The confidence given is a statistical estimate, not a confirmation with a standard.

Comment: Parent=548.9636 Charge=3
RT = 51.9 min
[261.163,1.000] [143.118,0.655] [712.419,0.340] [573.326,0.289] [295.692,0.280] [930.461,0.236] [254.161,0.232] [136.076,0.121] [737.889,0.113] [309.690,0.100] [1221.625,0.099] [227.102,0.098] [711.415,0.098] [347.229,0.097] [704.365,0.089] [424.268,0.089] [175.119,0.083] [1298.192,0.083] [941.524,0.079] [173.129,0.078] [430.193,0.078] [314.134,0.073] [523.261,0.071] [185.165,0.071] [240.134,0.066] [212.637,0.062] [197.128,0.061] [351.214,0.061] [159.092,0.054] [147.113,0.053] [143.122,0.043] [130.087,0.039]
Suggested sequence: [+57.0215]-LPRPPPPEMPESLK
Estimated confidence: 90%
Mods: carbamidomethylation on the N-terminus | Calculated monoisotopic mass: 1643.8705 Da | Cleavages seen: 9 of 13 | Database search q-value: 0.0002 | Source protein: Solute carrier family 25 member 3 (Slc25a3, Q8VEM8) | Species: Mus musculus
Fragment annotation:
y1-NH3 130.087
a1 143.118
y1 147.113
b3^2+ 212.637
internal PE 227.102
internal PR 254.161
b4^2+ 261.163
b5^2+ 309.690
internal PES 314.134
y3 347.229
internal PRP 351.214
b3 424.268
y5 573.326
y6 704.365
y13^2+ 737.889
y8 930.461
b8 941.524
y11 1221.625

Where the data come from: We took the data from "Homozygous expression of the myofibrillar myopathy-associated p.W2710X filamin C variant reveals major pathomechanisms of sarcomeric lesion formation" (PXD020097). The sample is from Mus musculus. Sample conditions: material: soleus muscle fiber sarcoplasm, laser-microdissected; extract: tryptic digest. Protease used: trypsin. Spectra from Q Exactive.